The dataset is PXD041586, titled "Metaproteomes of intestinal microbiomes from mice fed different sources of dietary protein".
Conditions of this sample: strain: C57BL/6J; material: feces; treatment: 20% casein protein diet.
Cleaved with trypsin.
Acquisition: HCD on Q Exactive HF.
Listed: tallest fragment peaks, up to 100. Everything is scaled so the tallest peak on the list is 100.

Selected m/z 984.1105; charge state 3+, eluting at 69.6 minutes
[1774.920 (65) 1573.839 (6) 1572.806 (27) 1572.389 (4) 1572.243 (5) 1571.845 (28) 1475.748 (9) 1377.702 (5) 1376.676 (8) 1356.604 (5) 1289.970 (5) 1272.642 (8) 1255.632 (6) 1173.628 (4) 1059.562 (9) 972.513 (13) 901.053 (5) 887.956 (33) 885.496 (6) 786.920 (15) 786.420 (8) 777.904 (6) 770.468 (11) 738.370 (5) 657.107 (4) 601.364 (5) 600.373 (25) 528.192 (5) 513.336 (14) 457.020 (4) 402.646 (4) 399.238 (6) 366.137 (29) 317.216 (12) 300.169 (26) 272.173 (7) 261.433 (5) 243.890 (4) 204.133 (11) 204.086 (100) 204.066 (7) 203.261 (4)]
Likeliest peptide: IWVN(+1378.48)SSDGISPVIGK
Conf.: 0.90
Calculated monoisotopic mass: 2949.3112 Da
Bond coverage: 9 of 14
Protein: Sucrase-isomaltase, intestinal (Mgam, A0A571BF69)
Position in protein: 450-464
Observed mass: 2949.310 Da
Residues whose order the peaks leave open: I1-W2, G8-I9, P11-V12, G14-K15
Marked peaks: 204.086 (oxonium HexNAc); 204.133 (y2); 272.173 (a2); 300.169 (b2); 317.216 (y3); 366.137 (oxonium HexHexNAc); 399.238 (b3); 513.336 (y5); 528.192 (oxonium Hex2HexNAc); 600.373 (y6); 770.468 (y8); 786.420 (Y0(2+)); 885.496 (y9); 887.956 (Y1(2+)); 1059.562 (y11); 1255.632 (b12); 1571.845 (Y0); 1774.920 (Y1)